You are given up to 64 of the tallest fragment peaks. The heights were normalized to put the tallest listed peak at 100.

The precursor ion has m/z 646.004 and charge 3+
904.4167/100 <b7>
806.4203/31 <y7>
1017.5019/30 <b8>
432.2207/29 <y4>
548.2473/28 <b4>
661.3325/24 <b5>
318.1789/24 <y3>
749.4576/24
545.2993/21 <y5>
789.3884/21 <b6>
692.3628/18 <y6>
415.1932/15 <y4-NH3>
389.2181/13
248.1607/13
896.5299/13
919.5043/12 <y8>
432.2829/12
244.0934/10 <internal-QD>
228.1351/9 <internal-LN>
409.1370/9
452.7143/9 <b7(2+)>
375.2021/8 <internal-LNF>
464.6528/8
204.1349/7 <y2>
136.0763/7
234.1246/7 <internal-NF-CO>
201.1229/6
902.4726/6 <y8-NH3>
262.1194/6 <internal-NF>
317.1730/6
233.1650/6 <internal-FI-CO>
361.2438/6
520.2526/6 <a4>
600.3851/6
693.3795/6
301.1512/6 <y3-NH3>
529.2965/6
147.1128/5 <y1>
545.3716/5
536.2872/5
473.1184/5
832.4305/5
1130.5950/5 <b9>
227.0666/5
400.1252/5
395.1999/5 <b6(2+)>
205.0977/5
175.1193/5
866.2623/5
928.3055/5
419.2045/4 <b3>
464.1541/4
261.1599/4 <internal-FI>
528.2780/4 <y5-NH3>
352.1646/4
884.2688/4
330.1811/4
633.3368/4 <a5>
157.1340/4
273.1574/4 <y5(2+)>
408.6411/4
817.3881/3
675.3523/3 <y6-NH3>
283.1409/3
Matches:
1. FRDEIQDLLNFINNGK: 99%
Explained intensity: 69% | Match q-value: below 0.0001 | Residues whose order the peaks leave open: F1-D3

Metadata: Cleavage enzyme: trypsin. Tandem mass spectra were obtained by HCD.